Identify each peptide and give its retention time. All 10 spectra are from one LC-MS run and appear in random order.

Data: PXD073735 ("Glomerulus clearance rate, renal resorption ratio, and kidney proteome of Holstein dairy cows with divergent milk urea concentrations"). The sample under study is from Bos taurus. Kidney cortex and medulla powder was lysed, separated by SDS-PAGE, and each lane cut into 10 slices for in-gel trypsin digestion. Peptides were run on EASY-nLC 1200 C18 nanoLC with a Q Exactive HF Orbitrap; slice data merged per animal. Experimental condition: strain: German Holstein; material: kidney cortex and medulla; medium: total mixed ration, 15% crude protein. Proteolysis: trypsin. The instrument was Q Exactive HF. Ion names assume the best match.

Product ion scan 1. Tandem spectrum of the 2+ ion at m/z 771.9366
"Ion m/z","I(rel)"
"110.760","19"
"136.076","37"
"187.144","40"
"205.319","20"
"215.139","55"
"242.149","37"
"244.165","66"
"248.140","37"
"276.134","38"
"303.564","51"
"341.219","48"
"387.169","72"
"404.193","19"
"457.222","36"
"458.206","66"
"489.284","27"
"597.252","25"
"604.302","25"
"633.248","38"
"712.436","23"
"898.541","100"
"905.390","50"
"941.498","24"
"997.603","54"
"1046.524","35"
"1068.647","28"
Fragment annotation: 244.165 y2+; 712.436 y6+; 898.541 y8+; 997.603 y9+; 1068.647 y10+; 276.134 b2+; 404.193 b3+; 387.169 b3-NH3+; 457.222 b4-H2O+; 458.206 b4-NH3+; 248.140 a2+; 242.149 internal-IQ; 341.219 internal-VIQ
Call: QFQAAVSVIQNLPK
Conf.: almost certain
Retention time: 69.1 min

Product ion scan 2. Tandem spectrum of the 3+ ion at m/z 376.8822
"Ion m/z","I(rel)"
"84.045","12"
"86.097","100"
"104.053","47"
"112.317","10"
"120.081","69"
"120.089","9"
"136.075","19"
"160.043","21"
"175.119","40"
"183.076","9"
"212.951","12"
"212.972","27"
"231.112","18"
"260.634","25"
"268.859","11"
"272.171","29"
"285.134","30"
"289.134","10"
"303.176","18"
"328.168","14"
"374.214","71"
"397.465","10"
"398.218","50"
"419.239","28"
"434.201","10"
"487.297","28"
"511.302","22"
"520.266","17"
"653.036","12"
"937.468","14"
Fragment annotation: 175.119 y1+; 303.176 y2+; 374.214 y3+; 487.297 y4+; 285.134 b2+; 398.218 b3+; 511.302 b4+; 84.045 immonium Q-NH3; 86.097 immonium L/I; 104.053 immonium M; 120.081 immonium F
Call: FHILMLAQR
Conf.: almost certain
Retention time: 65.3 min

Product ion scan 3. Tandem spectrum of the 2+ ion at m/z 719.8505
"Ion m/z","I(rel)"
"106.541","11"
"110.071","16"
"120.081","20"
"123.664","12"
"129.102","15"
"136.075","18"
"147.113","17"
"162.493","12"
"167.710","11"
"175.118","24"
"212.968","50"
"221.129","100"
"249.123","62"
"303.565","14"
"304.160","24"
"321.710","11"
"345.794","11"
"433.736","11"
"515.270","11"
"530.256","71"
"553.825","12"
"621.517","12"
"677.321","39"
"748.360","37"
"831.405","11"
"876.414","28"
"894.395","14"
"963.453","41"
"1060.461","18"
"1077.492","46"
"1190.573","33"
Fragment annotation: 175.118 y1+; 304.160 y2+; 530.256 y4+; 677.321 y5+; 748.360 y6+; 876.414 y7+; 963.453 y8+; 1077.492 y9+; 1190.573 y10+; 249.123 b2+; 1060.461 y9-NH3+; 221.129 a2+; 120.081 immonium F
Call: TFLNSQAFPEER
Conf.: almost certain
Retention time: 54.9 min

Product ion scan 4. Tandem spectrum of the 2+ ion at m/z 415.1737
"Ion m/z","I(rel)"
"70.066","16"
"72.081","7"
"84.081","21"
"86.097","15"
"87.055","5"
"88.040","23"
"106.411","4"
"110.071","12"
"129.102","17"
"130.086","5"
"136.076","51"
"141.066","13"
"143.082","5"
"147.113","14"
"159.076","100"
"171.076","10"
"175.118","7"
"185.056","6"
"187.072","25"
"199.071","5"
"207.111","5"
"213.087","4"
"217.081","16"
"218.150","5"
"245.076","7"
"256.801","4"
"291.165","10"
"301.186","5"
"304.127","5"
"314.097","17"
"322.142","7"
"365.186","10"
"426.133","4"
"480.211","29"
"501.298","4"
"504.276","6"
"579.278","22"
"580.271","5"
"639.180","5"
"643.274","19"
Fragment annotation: 147.113 y1+; 218.150 y2+; 365.186 y3+; 480.211 y4+; 643.274 y5+; 322.142 y5++; 187.072 b2+; 129.102 y1-H2O+; 130.086 y1-NH3+; 301.186 y3-CH4SO+; 579.278 y5-CH4SO+; 88.040 a1+; 159.076 a2+; 426.133 internal-YDM[+15.9949]; 84.081 immonium K-NH3; 136.076 immonium Y
Call: DAYDM[+15.9949]AK
Conf.: almost certain
Retention time: 12.3 min

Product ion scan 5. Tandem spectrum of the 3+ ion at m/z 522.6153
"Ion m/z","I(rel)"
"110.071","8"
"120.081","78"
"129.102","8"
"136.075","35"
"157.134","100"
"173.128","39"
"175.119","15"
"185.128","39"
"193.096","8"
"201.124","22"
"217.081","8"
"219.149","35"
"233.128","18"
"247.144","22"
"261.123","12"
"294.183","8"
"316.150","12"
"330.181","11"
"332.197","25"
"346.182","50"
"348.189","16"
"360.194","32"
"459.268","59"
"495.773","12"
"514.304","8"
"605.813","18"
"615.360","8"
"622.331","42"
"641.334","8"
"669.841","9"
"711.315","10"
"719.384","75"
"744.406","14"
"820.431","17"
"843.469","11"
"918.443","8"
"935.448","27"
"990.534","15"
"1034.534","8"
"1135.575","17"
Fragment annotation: 175.119 y1+; 346.182 y3+; 459.268 y4+; 622.331 y5+; 719.384 y6+; 360.194 y6++; 820.431 y7+; 1034.534 y9+; 1135.575 y10+; 185.128 b2+; 332.197 b3+; 514.304 b5-H2O+; 157.134 a2+; 173.128 internal-VT-CO; 201.124 internal-VT; 217.081 internal-DT; 219.149 internal-FV-CO; 233.128 internal-PY-CO; 247.144 internal-FV; 261.123 internal-PY; 316.150 internal-TVD; 330.181 internal-FVT-H2O; 348.189 internal-FVT; 120.081 immonium F; 136.075 immonium Y
Call: AIFVTVDTPYLGNR
Conf.: almost certain
Retention time: 71.6 min

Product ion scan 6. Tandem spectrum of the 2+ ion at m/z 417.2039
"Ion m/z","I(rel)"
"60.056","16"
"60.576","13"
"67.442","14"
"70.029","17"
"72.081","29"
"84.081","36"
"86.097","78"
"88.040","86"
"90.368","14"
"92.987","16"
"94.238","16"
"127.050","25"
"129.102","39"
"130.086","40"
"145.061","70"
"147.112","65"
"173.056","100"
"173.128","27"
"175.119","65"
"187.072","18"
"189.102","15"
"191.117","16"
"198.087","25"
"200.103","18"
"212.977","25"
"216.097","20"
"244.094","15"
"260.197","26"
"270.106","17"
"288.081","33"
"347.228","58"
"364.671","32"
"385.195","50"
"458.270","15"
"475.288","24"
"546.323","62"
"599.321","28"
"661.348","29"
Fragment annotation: 147.112 y1+; 260.197 y2+; 347.228 y3+; 475.288 y4+; 546.323 y5+; 661.348 y6+; 173.056 b2+; 288.081 b3+; 129.102 y1-H2O+; 130.086 y1-NH3+; 88.040 a1+; 145.061 a2+; 187.072 internal-DA; 198.087 internal-QS-H2O; 200.103 internal-AQ; 216.097 internal-QS; 244.094 internal-GDA; 84.081 immonium K-NH3; 86.097 immonium L/I
Call: DGDAQSLK
Conf.: almost certain
Retention time: 11.7 min

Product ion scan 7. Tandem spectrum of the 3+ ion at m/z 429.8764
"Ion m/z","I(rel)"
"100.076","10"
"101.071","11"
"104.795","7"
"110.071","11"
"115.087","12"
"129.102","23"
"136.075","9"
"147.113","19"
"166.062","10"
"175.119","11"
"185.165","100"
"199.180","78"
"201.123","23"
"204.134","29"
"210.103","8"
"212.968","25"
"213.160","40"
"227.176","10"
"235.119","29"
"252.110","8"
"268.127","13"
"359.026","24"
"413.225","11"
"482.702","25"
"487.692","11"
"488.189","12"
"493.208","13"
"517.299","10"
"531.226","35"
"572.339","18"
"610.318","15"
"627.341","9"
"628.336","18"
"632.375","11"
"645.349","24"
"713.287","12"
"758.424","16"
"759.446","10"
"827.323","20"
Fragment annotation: 147.113 y1+; 204.134 y2+; 493.208 y4+; 713.287 y6+; 827.323 y7+; 482.702 y8++; 531.226 y9++; 227.176 b2+; 129.102 y1-H2O+; 199.180 a2+; 110.071 immonium H; 136.075 immonium Y
Call: LIPHNGYC[+71.0371]DGK
Conf.: almost certain
Retention time: 26.7 min

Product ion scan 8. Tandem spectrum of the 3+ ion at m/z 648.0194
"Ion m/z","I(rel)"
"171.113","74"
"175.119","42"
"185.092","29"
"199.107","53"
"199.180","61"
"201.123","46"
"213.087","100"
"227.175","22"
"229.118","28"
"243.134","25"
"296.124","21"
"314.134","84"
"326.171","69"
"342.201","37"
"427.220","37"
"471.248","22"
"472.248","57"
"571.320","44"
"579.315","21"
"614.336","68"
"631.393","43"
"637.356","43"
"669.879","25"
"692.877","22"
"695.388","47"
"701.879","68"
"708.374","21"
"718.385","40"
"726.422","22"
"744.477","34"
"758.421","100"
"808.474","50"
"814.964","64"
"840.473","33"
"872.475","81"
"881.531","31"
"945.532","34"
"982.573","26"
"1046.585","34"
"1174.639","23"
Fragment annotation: 175.119 y1+; 695.388 y5+; 808.474 y6+; 945.532 y7+; 1046.585 y8+; 1174.639 y9+; 637.356 y10++; 701.879 y11++; 758.421 y12++; 814.964 y13++; 872.475 y14++; 614.336 y15+++; 199.107 b2+; 314.134 b3+; 427.220 b4+; 631.393 y5-CH4SO+; 744.477 y6-CH4SO+; 881.531 y7-CH4SO+; 579.315 y9-NH3++; 669.879 y11-CH4SO++; 692.877 y11-H2O++; 726.422 y12-CH4SO++; 840.473 y14-CH4SO++; 296.124 b3-H2O+; 171.113 a2+; 185.092 internal-PD-CO; 199.180 internal-LI-CO; 201.123 internal-DL-CO; 213.087 internal-PD; 227.175 internal-LI; 229.118 internal-DL; 243.134 internal-IE; 326.171 internal-PDL; 342.201 internal-DLI; 471.248 internal-DLIE
Call: TPDLIEVQTHIIM[+15.9949]FLR
Conf.: almost certain
Retention time: 85.2 min

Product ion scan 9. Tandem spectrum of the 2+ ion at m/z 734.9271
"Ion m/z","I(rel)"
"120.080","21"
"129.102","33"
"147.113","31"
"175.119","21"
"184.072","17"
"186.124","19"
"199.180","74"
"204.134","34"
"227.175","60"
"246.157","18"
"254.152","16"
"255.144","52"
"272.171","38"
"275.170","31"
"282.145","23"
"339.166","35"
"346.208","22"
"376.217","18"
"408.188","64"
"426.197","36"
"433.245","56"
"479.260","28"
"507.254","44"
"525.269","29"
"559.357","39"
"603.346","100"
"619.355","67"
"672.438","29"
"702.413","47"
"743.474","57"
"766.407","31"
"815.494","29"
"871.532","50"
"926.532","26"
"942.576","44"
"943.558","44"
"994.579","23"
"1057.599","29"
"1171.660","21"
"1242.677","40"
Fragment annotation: 175.119 y1+; 246.157 y2+; 559.357 y5+; 672.438 y6+; 743.474 y7+; 871.532 y8+; 942.576 y9+; 1057.599 y10+; 1171.660 y11+; 1242.677 y12+; 227.175 b2+; 199.180 a2+
Call: LLANDAQALSLLAR
Conf.: almost certain
Retention time: 73.8 min

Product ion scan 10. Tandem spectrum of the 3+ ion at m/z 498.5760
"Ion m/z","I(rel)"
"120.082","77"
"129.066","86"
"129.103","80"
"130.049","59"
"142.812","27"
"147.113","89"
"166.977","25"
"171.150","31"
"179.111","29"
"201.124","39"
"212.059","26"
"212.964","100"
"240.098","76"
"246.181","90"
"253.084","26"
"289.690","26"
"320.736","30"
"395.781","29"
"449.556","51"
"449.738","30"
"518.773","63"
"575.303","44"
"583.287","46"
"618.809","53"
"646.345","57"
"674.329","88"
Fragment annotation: 147.113 y1+; 246.181 y2+; 575.303 y5+; 646.345 y6+; 518.773 y9++; 583.287 y10++; 618.809 y11++; 130.049 b1+; 129.103 y1-H2O+; 179.111 y3-H2O++; 674.329 y12-NH3++; 240.098 b2-H2O+; 120.082 immonium F
Call: [+42.0106]-SQAEFDKAAEEVK
Conf.: almost certain
Retention time: 45.8 min